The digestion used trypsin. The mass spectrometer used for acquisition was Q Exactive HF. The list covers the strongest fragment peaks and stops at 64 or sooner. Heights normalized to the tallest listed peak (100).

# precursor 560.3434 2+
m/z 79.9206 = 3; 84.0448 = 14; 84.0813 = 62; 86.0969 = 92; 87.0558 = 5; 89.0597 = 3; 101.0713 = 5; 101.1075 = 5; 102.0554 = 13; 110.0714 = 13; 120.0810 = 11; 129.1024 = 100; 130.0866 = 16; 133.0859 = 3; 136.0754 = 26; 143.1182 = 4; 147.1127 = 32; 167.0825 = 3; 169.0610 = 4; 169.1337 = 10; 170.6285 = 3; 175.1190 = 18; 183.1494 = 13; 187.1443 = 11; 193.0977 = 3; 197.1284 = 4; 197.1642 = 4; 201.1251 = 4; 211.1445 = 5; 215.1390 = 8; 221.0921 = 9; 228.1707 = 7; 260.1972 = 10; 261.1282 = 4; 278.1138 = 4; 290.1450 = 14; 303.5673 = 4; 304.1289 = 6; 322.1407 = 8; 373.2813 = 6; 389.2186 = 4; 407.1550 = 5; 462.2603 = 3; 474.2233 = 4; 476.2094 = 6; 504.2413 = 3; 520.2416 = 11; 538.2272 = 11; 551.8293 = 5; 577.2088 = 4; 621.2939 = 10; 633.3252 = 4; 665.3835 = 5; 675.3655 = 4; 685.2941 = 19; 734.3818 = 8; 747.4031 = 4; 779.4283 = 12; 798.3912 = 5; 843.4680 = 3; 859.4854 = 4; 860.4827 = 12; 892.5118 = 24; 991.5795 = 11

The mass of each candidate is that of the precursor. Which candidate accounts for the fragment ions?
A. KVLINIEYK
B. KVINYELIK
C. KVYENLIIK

The answer is B. The matched b and y ions number 5 for A, 10 for B and 8 for C.

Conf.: 99%
Labelled peaks: 84.0448 [imm E-H2O], 84.0813 [imm K-NH3], 86.0969 [imm L/I], 87.0558 [imm N], 101.1075 [a1], 102.0554 [imm E], 129.1024 [y1-H2O], 130.0866 [y1-NH3], 136.0754 [imm Y], 147.1127 [y1], 211.1445 [b2-NH3], 228.1707 [b2], 260.1972 [y2], 373.2813 [y3], 407.1550 [int(NYE)], 520.2416 [int(INYE)], 551.8293 [p-NH3²⁺], 665.3835 [y5], 747.4031 [b6], 779.4283 [y6], 843.4680 [b7-NH3], 860.4827 [b7], 892.5118 [y7], 991.5795 [y8]